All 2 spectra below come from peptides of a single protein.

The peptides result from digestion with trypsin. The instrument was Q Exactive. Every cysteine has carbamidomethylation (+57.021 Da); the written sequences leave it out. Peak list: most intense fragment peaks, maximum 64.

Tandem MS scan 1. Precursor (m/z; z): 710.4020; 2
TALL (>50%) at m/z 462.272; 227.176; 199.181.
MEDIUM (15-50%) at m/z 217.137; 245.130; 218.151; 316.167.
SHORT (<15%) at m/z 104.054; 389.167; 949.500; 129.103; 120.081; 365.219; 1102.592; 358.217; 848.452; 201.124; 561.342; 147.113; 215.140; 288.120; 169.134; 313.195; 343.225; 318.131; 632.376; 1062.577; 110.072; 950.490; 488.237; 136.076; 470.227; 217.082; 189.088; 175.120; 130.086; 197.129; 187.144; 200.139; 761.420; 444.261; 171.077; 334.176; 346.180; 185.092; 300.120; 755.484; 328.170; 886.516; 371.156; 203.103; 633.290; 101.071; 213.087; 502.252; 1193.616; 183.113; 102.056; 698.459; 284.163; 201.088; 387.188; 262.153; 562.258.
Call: ILMITSEAVPFAK
Reliability: very strong, 99%
Identified fragments: 102.056: E immonium | 104.054: M immonium | 120.081: F immonium | 129.103: y1-H2O | 130.086: y1-NH3 | 147.113: y1 | 169.134: internal VP-CO | 171.077: internal TS-H2O | 187.144: internal IT-CO | 189.088: internal TS | 197.129: internal VP | 199.181: a2 | 200.139: y2-H2O | 201.088: internal EA | 201.124: y2-NH3 | 215.140: internal IT | 217.082: internal SE | 217.137: internal LM-CO | 218.151: y2 | 227.176: b2 | 245.130: internal LM | 288.120: internal SEA | 300.120: internal TSE-H2O | 316.167: internal PFA | 318.131: internal TSE | 328.170: internal MIT-H2O | 346.180: internal MIT | 358.217: b3 | 365.219: y3 | 387.188: internal SEAV | 389.167: internal TSEA | 444.261: y4-H2O | 462.272: y4 | 561.342: y5 | 632.376: y6 | 761.420: y7 | 848.452: y8 | 949.500: y9 | 1062.577: y10 | 1193.616: y11

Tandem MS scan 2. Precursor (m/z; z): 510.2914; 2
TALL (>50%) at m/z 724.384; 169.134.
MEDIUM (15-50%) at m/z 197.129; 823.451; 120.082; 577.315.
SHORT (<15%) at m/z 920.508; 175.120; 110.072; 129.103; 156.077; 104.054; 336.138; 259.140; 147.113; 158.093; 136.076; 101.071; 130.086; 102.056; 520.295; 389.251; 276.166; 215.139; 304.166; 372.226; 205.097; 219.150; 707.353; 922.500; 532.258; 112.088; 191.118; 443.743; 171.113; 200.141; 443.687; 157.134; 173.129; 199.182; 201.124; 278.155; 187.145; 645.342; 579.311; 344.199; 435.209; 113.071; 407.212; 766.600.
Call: VPVFGMITR
Reliability: very strong, 99%
Identified fragments: 104.054: M immonium | 112.088: R-NH3 immonium | 120.082: F immonium | 158.093: y1-NH3 | 169.134: a2 | 175.120: y1 | 187.145: internal IT-CO | 197.129: b2 | 205.097: internal FG | 215.139: internal IT | 259.140: y2-NH3 | 276.166: y2 | 304.166: internal VFG | 336.138: internal FGM | 344.199: internal PVF | 372.226: y3-NH3 | 389.251: y3 | 435.209: internal VFGM | 520.295: y4 | 532.258: internal PVFGM | 577.315: y5 | 645.342: internal PVFGMI | 707.353: y6-NH3 | 724.384: y6 | 823.451: y7 | 920.508: y8

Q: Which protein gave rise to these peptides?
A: Glycogen synthase (glgA, A0AA87TE03, Treponema medium).

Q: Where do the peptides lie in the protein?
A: ILMITSEAVPFAK (3-15), VPVFGMITR (297-305).

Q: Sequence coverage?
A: 22 of its 492 residues (4%).